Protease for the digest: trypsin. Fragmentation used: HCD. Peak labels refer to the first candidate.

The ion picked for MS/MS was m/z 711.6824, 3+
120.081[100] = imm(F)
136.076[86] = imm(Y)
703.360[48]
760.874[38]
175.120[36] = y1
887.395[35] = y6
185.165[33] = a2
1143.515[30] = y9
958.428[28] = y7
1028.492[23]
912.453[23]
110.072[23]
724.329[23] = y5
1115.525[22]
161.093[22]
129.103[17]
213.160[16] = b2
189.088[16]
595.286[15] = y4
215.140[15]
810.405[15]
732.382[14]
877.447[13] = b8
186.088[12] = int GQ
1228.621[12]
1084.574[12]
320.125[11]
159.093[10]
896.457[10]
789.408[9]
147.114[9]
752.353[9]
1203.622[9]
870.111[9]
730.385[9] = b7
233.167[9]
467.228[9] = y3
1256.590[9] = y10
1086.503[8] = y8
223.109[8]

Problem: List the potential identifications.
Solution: IVTGVEMFIGQAYEQYER [very strong]

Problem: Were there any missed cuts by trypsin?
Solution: None present.